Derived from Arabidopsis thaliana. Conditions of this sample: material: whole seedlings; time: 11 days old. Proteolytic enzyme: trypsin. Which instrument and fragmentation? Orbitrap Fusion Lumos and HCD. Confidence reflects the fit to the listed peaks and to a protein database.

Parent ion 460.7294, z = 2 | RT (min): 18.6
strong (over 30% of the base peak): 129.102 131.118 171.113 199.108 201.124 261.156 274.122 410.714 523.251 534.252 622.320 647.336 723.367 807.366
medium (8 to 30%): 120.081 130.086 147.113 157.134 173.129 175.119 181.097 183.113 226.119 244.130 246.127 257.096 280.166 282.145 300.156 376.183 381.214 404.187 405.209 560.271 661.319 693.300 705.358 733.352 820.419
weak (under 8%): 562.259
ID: LC[Carbamidomethyl]LETER
Confidence: high, 99%
PTMs: carbamidomethylation on C2
Chemical formula: C37H65N11O14S
Monoisotopic mass: 919.4433 Da
Precursor mass error: +1.0 ppm
Matched intensity: 22%
Bonds covered: 5 of 6
Residues the ladder does not order: T5-E6
Annotated peaks: 175.119 = y1, 405.209 = y3, 534.252 = y4, 647.336 = y5, 807.366 = y6, 404.187 = y6 2+, 274.122 = b2, 246.127 = a2
Likely interfering peptide: TPTVFDNK, charge 2, m/z 461.24; its peaks: 147.113 = y1, 199.108 = b2, 261.156 = y2, 300.156 = b3, 376.183 = y3, 523.251 = y4, 622.320 = y5, 661.319 = b6, 723.367 = y6, 820.419 = y7